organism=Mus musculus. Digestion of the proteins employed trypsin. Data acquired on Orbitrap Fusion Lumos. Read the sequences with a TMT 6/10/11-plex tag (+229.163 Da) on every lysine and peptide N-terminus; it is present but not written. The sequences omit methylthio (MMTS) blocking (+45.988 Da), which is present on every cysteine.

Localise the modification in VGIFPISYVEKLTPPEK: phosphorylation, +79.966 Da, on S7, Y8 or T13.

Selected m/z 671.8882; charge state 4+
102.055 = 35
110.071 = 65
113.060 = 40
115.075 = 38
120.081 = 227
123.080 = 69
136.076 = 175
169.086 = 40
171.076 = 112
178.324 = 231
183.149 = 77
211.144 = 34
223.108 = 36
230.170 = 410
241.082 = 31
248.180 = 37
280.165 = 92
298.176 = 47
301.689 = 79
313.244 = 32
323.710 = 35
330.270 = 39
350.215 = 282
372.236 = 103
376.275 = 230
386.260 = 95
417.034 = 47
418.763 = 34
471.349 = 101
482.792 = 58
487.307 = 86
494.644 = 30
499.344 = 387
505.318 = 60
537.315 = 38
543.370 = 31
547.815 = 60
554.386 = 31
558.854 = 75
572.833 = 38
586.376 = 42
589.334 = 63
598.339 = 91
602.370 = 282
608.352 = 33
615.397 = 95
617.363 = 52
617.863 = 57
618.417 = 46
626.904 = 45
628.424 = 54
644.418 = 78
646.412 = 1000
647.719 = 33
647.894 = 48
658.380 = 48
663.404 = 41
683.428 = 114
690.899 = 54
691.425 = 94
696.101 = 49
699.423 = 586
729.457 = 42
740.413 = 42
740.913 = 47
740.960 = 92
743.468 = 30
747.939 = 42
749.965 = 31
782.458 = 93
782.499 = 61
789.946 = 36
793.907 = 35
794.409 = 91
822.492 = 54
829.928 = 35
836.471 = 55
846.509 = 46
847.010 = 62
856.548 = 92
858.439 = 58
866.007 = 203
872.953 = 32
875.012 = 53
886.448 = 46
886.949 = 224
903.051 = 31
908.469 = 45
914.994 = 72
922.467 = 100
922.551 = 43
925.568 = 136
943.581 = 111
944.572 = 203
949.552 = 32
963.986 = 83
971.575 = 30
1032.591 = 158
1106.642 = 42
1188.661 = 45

The modification must be on T13, not on Y8, to fit y8++ at 740.413, b11++ at 846.509 and b8 at 1106.642. Putting the modification on T13 matches b11++ at 846.509, b7 at 943.581 and b8 at 1106.642; putting it on S7 does not. T13 is the modified position, so the peptide reads VGIFPISYVEKLT[+79.9663]PPEK.

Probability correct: 99%
Peak identities:
ion	m/z
imm. E	102.055
imm. F	120.081
imm. Y	136.076
int. PI-CO	183.149
int. PI	211.144
intact tag	230.170
int. PIS-H2O	280.165
int. PIS	298.176
y3++	301.689
y4++	350.215
y1	376.275
b2	386.260
a3	471.349
y2-H2O	487.307
b3	499.344
y2	505.318
int. VEK	586.376
y3	602.370
a4	618.417
y7-H3PO4++	626.904
b4	646.412
y8-H3PO4++	691.425
y4	699.423
y8++	740.413
y8++ isotope	740.913
y9-H3PO4++	740.960
b5	743.468
y5-H3PO4	782.458
y9++	789.946
y10-H3PO4++	822.492
b11++	846.509
b11++ isotope	847.010
b6	856.548
y11-H3PO4++	866.007
b12++	903.051
y11++	914.994
y12-H3PO4++	922.551
b7-H2O	925.568
b7	943.581
b13-H3PO4++	944.572
b8	1106.642